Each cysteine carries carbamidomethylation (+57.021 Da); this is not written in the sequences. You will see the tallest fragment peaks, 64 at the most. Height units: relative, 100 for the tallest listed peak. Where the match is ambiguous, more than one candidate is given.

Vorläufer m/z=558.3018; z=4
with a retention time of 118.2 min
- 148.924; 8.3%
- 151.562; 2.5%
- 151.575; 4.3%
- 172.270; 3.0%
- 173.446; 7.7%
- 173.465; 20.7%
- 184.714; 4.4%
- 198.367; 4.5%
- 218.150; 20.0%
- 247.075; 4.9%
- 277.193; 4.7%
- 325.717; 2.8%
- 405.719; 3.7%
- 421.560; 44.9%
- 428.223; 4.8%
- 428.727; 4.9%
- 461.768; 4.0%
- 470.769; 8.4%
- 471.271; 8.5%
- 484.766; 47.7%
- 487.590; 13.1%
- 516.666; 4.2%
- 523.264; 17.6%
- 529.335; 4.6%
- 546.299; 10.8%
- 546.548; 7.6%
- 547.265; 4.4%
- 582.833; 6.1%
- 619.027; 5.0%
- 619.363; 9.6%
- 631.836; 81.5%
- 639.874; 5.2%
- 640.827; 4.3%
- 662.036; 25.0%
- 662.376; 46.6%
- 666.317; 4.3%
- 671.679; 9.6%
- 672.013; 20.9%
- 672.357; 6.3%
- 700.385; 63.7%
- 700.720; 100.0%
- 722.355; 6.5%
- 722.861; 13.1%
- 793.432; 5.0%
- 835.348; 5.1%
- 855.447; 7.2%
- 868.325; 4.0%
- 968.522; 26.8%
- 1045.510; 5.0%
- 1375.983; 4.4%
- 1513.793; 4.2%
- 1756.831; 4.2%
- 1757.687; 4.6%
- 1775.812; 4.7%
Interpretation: MDELRPLIPVLEEYKADAK
ID confidence: probable, 90%
Lower-ranked matches: -
Theoretical neutral mass: 2229.1715 Da | Error: +3.0 ppm | Matched intensity: 70% | Bonds covered: 7 of 18 | Source protein: Noelin (Olfm1, O88998) | Residues the ladder does not order: L4-L7, P9-V10, L11-D17, A18-K19
Fragment assignments: y2 = 218.150 | b2 = 247.075 | y11³⁺ = 421.560 | b7²⁺ = 428.223 | b7²⁺+i = 428.727 | b8²⁺ = 484.766 | b10²⁺ = 582.833 | y16³⁺ = 619.027 | y16³⁺+i = 619.363 | y11²⁺ = 631.836 | y17³⁺ = 662.036 | y17³⁺+i = 662.376 | b17³⁺ = 671.679 | b17³⁺+i = 672.013 | y18³⁺ = 700.385 | y18³⁺+i = 700.720 | b7 = 855.447 | b8 = 968.522

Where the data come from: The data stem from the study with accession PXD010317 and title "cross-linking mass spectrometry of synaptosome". Derived from Mus musculus. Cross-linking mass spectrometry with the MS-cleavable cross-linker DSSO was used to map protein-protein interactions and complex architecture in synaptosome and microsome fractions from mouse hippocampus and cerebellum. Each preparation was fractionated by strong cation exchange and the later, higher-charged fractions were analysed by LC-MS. Recorded for this sample: run type: fraction series; strain: C57BL/6; material: cerebellum; extract: synaptosome fraction; treatment: DSSO cross-linking; fraction: SCX fraction 17. Proteolysis: trypsin. Acquisition details: instrument LTQ Orbitrap Elite, fragmentation CID.